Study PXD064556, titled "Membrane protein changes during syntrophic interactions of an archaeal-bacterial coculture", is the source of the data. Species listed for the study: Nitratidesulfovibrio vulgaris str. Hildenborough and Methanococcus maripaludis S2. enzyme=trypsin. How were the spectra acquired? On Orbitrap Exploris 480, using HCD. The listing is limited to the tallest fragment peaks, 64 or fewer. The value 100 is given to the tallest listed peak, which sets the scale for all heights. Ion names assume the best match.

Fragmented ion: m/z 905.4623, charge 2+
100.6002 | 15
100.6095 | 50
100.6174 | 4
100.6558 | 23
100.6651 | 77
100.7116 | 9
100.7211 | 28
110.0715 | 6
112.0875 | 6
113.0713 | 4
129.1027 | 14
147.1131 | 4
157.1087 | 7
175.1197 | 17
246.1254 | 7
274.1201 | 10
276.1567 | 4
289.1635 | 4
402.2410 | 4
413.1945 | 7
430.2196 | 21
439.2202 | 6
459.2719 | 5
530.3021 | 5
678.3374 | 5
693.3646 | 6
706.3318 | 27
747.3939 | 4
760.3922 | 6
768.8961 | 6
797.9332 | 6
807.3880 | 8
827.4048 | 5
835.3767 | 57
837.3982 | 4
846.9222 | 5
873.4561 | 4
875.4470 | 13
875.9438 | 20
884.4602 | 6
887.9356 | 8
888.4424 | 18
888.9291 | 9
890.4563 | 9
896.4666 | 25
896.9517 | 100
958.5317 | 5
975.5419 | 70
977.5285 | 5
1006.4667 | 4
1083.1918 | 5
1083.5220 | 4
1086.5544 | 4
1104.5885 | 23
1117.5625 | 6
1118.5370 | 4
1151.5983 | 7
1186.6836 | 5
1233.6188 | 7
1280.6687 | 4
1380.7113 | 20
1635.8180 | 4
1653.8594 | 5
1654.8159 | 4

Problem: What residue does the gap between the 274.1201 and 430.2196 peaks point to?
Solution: Spacing 156.0995 -> arginine (R), residue mass 156.1011.

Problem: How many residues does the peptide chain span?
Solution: The peptide has 16 residues.

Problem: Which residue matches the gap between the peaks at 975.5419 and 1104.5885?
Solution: The two peaks differ by 129.0466; this matches glutamate (E), residue mass 129.0426.

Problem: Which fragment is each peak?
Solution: 175.12 y1; 289.16 y3; 402.24 y4; 459.27 y5; 530.30 y6; 693.36 y7; 975.54 y10; 1104.59 y11; 1233.62 y12; 1380.71 y13; 768.90 y14²⁺; 274.12 b2; 430.22 b3; 706.33 b5; 835.38 b6; 1117.56 b9; 1635.82 b15; 157.11 y1-H2O; 1086.55 y11-H2O; 760.39 y14-NH3²⁺; 413.19 b3-NH3; 246.13 a2; 678.34 a5; 896.47 parent-H2O²⁺; 896.95 parent-NH3²⁺; 112.09 immonium R-NH3

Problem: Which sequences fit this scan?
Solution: SWRFEEPGKYAGLGGR, 0.99

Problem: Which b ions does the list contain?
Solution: b2, b3, b5, b6, b9 and b15.

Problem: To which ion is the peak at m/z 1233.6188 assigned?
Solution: The m/z 1233.6188 peak is y12, meaning the last 12 residues (EEPGKYAGLGGR), charge 1+.

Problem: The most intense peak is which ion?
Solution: m/z 896.9517: parent-NH3²⁺, the whole peptide after loss of ammonia.